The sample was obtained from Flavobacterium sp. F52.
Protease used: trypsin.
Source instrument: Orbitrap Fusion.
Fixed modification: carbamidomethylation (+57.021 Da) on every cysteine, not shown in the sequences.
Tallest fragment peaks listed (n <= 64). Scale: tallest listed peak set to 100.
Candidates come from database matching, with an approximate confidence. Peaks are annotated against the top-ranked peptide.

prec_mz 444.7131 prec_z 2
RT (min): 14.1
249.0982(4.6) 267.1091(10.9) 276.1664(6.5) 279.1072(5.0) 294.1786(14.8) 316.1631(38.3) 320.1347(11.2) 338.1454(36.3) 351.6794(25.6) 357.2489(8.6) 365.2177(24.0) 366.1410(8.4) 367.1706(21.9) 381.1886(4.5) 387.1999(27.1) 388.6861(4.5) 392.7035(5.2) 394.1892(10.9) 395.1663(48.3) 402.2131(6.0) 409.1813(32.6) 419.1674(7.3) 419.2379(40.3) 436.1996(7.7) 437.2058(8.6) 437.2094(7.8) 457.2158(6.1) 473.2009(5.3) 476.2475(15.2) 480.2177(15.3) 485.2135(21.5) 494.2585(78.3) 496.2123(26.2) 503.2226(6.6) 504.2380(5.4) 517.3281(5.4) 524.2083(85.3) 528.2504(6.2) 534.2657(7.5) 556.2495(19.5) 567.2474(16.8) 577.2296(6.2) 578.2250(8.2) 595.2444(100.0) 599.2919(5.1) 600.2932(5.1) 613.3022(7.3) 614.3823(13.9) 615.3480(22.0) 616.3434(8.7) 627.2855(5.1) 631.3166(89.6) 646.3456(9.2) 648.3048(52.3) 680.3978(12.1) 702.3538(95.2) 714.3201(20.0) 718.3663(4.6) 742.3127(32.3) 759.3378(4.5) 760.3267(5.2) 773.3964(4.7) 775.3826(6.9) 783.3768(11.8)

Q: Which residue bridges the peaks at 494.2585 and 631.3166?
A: Measured gap 137.0581 versus residue mass 137.0589: a match to histidine (H).

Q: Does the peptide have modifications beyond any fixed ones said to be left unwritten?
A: No modification to report.

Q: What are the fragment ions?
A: internal HE-18 = 249.0982 | internal HE = 267.1091 | y2 = 294.1786 | y5(2+) = 316.1631 | internal AHE-18 = 320.1347 | internal AHE = 338.1454 | y6(2+) = 351.6794 | y3 = 365.2177 | a4 = 367.1706 | y7(2+) = 387.1999 | b4 = 395.1663 | internal AAHE = 409.1813 | prec-17(2+) = 436.1996 | y4-18 = 476.2475 | internal HEAF = 485.2135 | y4 = 494.2585 | a5 = 496.2123 | b5 = 524.2083 | a6 = 567.2474 | b6-18 = 577.2296 | b6 = 595.2444 | y5-18 = 613.3022 | y5 = 631.3166 | y6 = 702.3538 | a7 = 714.3201 | b7 = 742.3127 | y7 = 773.3964

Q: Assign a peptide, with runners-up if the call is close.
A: DAAHEAFK
Confidence in the match: confident, 99%

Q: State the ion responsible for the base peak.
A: m/z 595.2444 is b6: the first 6 residues (DAAHEA), charge 1+.

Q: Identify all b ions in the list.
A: b4, b5, b6 and b7.

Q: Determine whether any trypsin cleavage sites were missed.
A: No site was missed.